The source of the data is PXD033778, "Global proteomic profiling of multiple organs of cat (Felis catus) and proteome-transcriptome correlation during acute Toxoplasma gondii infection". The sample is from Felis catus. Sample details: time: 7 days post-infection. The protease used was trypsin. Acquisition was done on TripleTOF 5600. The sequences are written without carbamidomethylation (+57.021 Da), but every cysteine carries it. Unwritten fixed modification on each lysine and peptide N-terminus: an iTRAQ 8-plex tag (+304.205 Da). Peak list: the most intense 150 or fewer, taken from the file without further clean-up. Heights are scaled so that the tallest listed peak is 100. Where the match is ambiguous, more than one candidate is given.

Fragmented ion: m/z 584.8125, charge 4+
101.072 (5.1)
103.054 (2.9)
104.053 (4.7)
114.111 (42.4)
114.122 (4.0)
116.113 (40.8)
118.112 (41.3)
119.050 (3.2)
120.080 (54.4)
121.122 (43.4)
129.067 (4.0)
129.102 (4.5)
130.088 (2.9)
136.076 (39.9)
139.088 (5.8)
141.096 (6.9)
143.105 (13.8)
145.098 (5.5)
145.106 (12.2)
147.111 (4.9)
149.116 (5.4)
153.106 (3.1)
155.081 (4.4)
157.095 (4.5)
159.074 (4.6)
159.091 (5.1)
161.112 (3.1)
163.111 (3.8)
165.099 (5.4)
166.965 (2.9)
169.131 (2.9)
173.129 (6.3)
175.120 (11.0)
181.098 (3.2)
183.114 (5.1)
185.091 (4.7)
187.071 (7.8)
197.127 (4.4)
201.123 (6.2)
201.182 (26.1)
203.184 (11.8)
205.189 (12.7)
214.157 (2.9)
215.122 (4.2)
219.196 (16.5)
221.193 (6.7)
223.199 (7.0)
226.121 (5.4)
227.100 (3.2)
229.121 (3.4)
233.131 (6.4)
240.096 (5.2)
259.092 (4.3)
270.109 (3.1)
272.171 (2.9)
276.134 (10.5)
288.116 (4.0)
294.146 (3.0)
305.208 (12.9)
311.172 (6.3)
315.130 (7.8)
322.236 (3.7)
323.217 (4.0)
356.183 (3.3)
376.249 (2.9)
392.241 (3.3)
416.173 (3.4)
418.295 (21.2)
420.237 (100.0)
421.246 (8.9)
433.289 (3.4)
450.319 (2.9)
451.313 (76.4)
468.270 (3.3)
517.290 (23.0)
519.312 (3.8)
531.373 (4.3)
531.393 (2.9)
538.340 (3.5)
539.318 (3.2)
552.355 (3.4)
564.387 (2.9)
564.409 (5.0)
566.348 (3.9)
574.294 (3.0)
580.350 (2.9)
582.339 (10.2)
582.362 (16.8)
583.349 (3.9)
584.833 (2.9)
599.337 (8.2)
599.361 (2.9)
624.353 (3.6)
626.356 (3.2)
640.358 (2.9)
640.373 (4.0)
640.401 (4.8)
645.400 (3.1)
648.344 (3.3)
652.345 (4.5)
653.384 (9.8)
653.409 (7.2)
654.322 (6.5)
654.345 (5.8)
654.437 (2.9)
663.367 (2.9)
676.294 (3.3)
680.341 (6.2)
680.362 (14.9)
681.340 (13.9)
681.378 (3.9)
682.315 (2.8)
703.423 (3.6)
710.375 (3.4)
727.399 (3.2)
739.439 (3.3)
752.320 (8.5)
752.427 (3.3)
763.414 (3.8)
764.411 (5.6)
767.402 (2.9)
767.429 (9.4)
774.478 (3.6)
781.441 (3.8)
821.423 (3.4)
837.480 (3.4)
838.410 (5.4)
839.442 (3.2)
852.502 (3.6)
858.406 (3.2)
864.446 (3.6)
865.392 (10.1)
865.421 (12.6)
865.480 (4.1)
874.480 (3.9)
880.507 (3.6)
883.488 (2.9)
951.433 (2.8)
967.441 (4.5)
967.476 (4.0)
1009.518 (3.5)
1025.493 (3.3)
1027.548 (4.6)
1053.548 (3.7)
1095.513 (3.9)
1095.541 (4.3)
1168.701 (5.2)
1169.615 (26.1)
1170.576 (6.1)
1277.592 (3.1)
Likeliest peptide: DPYTGEQISLFQAMK (almost certain, 99%)
PTMs: only the fixed ones; Precursor mass error: -5.7 ppm; Share of listed intensity explained: 41%; Bonds covered: 10 of 14; Measured neutral mass: 2335.221 Da; Order taken from the database: T4-G5, I8-F11
Annotated peaks: 104.053 -> imm(M), 114.111 -> reporter ion, 114.122 -> reporter ion, 116.113 -> reporter ion, 118.112 -> reporter ion, 121.122 -> reporter ion, 136.076 -> imm(Y), 288.116 -> int(TGE), 305.208 -> cleaved tag, 392.241 -> a1+, 416.173 -> int(TGEQ), 420.237 -> b1+, 451.313 -> y1+, 517.290 -> b2+, 582.362 -> y2+, 652.345 -> a3+, 653.384 -> y3+, 680.362 -> b3+, 764.411 -> y4-NH3+, 781.441 -> y4+, 838.410 -> b5+, 967.476 -> b6+, 1095.513 -> b7+